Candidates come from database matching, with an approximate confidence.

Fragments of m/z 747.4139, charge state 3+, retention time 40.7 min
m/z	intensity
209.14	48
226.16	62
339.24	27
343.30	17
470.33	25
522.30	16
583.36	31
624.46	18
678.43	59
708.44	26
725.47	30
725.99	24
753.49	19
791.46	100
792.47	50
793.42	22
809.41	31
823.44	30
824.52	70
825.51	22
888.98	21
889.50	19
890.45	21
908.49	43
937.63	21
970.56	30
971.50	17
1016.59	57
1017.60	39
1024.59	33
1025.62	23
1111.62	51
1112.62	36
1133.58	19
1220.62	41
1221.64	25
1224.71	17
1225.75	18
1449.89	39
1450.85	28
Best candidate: AHPQIMIPQISSIAELNHIK, probability 99%
Mods: none | Calculated mass: 2239.2147 Da | Mass error: +2.3 ppm | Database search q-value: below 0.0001 | Measured neutral mass: 2239.220 Da
Assignments:
* 791.46 = b_7
* 824.52 = y_7
* 678.43 = b_6
* 1016.59 = b_9 or y_18++
* 1111.62 = y_10
* 792.47 = b_7 iso1
* 209.14 = b_2
* 1449.89 = y_13
* 1112.62 = y_10 iso1
* 1024.59 = y_9
* 809.41 = b_15++
* 725.47 = y_13++
* 1450.85 = y_13 iso1
* 1025.62 = y_9 iso1
* 825.51 = y_7 iso1
* 937.63 = y_8
* 753.49 = y_6
* 624.46 = y_5
* 1224.71 = y_11

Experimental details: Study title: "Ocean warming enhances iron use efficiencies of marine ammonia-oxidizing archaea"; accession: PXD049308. organism=Nitrosopumilus maritimus SCM1. The sample: strain: SCM1; material: whole cells; medium: trace metal clean medium with 1 mM ammonia. Cleavage enzyme: trypsin. Measured on Orbitrap Fusion. Fragment tolerance: 0.5 m/z.